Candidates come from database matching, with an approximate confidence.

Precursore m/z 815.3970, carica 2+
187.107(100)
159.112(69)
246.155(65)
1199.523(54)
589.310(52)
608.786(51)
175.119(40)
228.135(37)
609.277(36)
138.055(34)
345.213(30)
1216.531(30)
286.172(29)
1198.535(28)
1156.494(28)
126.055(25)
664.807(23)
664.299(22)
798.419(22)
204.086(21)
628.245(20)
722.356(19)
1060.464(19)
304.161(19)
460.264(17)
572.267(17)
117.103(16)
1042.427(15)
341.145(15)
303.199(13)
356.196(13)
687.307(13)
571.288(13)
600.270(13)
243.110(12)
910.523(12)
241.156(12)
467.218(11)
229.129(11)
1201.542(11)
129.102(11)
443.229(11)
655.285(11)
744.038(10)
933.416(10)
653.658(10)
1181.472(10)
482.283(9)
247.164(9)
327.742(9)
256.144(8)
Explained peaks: 175.119 = y1 +R | 304.161 = y2 +E | 460.264 = y3 +R | 589.310 = y4 +E | 467.218 = y8++ | 608.786 = y11++ +PGE | 722.356 = y13++ +VQ | 187.107 = b2 +SV | 286.172 = b3 +V | 443.229 = y3-NH3 | 571.288 = y4-H2O | 572.267 = y4-NH3 | 687.307 = y5-NH3 | 1198.535 = y11-H2O | 1199.523 = y11-NH3 | 600.270 = y11-NH3++ | 664.299 = y12-NH3++ | 159.112 = a2 | 228.135 = internal-VQ | 341.145 = internal-PGEG
Candidate: SVVQPGEGTADERER (almost certain, 99%)
Mods: none | Explained intensity: 53% | Bonds covered: 8 of 14 | Protein: Regulating synaptic membrane exocytosis protein 1 (Rims1, Q99NE5) | Order taken from the database: S1-V2, P5-E7, G8-D11

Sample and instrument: Biological source: Mus musculus. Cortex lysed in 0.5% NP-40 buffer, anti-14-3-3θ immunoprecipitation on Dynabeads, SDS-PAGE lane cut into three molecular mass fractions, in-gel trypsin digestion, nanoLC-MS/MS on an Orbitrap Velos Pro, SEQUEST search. Experimental condition: material: cerebral cortex; genotype: 14-3-3θ S232A knock-in; sex: male; time: 3 months of age; extract: anti-14-3-3θ immunoprecipitation. Digestion of the proteins employed trypsin. Acquisition details: instrument LTQ Orbitrap Velos, fragmentation HCD.